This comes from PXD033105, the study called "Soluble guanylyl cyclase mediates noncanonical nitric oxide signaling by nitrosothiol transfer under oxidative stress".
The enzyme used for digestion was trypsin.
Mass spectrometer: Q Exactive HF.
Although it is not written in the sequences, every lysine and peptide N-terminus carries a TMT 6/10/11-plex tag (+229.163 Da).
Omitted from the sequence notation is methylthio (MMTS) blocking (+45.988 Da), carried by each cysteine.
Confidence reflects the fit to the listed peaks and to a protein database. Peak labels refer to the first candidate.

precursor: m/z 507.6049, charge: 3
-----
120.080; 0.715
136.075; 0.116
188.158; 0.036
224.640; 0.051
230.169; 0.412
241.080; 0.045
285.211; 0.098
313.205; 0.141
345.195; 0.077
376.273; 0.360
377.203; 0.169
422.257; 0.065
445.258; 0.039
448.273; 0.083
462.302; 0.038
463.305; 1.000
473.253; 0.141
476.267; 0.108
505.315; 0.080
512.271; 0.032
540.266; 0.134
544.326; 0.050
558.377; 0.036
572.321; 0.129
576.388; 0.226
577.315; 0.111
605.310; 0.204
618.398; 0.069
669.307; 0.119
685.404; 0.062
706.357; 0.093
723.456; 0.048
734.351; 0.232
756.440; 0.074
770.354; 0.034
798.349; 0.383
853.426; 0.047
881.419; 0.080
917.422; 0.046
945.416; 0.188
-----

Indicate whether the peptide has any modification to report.
Yes. Modification(s): oxidation on M1.

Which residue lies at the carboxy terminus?
Lysine, K.

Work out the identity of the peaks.
- 376.273: y1
- 463.305: y2
- 576.388: y3
- 723.456: y4
- 377.203: b1
- 540.266: b2
- 669.307: b3
- 798.349: b4
- 945.416: b5
- 558.377: y3-H2O
- 476.267: b2-CH4SO
- 605.310: b3-CH4SO
- 734.351: b4-CH4SO
- 881.419: b5-CH4SO
- 512.271: a2
- 770.354: a4
- 917.422: a5
- 120.080: Imm-F
- 136.075: Imm-Y
- 230.169: cleaved tag

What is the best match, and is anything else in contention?
M(ox)YEEFLSK
P(correct): 99%
Other candidates: none